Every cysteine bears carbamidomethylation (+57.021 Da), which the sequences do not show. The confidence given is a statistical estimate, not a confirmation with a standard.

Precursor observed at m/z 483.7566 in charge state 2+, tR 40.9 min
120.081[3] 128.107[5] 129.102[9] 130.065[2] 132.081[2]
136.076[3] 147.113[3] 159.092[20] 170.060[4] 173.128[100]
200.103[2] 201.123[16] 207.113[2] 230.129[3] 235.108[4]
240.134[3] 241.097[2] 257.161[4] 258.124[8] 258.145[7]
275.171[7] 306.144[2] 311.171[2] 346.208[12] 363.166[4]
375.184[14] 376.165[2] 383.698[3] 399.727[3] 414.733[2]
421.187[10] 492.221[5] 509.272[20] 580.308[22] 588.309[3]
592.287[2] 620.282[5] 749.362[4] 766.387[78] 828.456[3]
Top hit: TVWAYAQK (confidence 99%)
PTMs: none
Chemical formula: C46H67N11O12
Neutral mass: 965.499 Da
Peptide ends: one end was not made by the enzyme
Marked peaks:
- y1-H2O+, 129.102
- immonium Y, 136.076
- y1+, 147.113
- immonium W, 159.092
- a2+, 173.128
- int(AQ), 200.103
- b2+, 201.123
- int(AY-CO), 207.113
- int(WA-CO), 230.129
- int(AY), 235.108
- y2-H2O+, 257.161
- int(WA), 258.124
- y2-NH3+, 258.145
- y2+, 275.171
- int(AYA), 306.144
- y3+, 346.208
- int(YAQ), 363.166
- y6-NH3++, 375.184
- y6++, 383.698
- int(WAY), 421.187
- int(WAYA), 492.221
- y4+, 509.272
- y5+, 580.308
- y6-NH3+, 749.362
- y6+, 766.387

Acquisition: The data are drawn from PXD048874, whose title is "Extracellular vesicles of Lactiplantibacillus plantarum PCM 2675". Experimental condition: organism: Lactiplantibacillus plantarum; strain: PCM 2675; material: extracellular vesicles; medium: MRS agar. Proteolytic enzyme: trypsin. Mass spectrometer: Q Exactive HF.